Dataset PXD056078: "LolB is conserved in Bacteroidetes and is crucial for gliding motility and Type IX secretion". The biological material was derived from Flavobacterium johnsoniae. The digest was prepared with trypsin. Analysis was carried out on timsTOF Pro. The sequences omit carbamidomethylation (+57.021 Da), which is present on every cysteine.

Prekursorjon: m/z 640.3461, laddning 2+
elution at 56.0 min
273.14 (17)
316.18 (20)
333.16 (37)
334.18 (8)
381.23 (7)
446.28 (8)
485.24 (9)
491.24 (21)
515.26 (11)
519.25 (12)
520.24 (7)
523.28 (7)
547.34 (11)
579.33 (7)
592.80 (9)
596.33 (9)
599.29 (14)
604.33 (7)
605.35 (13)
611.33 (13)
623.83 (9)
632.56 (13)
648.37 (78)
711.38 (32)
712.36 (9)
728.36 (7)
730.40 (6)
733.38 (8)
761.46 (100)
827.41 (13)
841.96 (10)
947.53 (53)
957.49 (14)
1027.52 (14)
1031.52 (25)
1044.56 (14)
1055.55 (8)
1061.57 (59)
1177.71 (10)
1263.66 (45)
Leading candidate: AFNWITTLWK (confident)
Modifications: none; Precursor error: +1.2 ppm; Bonds covered: 5 of 9; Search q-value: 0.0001; Order not fixed by the main ion series: A1-F2, L8-K10
Fragment matches:
273.14 (17) = unknown
316.18 (20) = y5-NH3^2+
333.16 (37) = b3
334.18 (8) = unknown
381.23 (7) = y6^2+
446.28 (8) = y3
485.24 (9) = unknown
491.24 (21) = unknown
515.26 (11) = int NWIT
519.25 (12) = unknown
520.24 (7) = unknown
523.28 (7) = unknown
547.34 (11) = unknown
579.33 (7) = unknown
592.80 (9) = unknown
596.33 (9) = unknown
599.29 (14) = unknown
604.33 (7) = unknown
605.35 (13) = unknown
611.33 (13) = unknown
623.83 (9) = unknown
632.56 (13) = unknown
648.37 (78) = y5
711.38 (32) = unknown
712.36 (9) = unknown
728.36 (7) = unknown
730.40 (6) = unknown
733.38 (8) = unknown
761.46 (100) = y6
827.41 (13) = unknown
841.96 (10) = unknown
947.53 (53) = y7
957.49 (14) = unknown
1027.52 (14) = unknown
1031.52 (25) = unknown
1044.56 (14) = y8-NH3
1055.55 (8) = unknown
1061.57 (59) = y8
1177.71 (10) = unknown
1263.66 (45) = unknown